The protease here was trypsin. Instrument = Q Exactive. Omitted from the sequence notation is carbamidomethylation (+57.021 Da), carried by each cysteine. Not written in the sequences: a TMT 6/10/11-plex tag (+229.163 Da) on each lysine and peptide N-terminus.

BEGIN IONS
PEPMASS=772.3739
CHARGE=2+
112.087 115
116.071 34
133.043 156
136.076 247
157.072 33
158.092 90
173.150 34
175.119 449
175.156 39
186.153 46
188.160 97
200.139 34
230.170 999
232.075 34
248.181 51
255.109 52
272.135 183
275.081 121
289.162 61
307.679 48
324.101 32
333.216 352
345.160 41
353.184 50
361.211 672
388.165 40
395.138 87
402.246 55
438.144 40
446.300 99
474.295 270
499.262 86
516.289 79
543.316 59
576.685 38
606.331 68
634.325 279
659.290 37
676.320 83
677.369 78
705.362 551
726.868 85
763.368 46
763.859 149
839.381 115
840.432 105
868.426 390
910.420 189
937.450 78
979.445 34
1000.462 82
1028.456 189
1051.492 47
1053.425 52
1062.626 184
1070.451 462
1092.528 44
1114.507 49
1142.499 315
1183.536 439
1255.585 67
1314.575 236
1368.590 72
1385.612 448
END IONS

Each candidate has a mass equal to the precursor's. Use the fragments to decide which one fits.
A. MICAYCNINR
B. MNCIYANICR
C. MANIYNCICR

Selected: A, MICAYCNINR. Matched fragment ions of the b and y series: 17 for A, 3 for B and 3 for C.

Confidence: very high
Marked peaks: 112.09 immonium R-NH3, 133.04 immonium C(cam), 136.08 immonium Y, 158.09 y1-NH3, 175.12 y1, 230.17 cleaved tag, 232.08 internal CA, 272.14 y2-NH3, 275.08 internal CN, 289.16 y2, 324.10 internal YC, 333.22 a1, 345.16 internal ICA, 361.21 b1, 388.17 internal CNI, 395.14 internal CAY, 402.25 y3, 438.14 internal YCN, 446.30 a2, 474.30 b2, 499.26 y4-NH3, 516.29 y4, 606.33 a3, 634.33 b3, 659.29 y5-NH3, 676.32 y5, 677.37 a4, 705.36 b4, 763.37 precursor-H2O^2, 763.86 precursor-NH3^2, 839.38 y6, 840.43 a5, 868.43 b5, 910.42 y7, 1000.46 a6, 1028.46 b6, 1053.43 y8-NH3, 1070.45 y8, 1114.51 a7, 1142.50 b7, 1183.54 y9, 1255.59 b8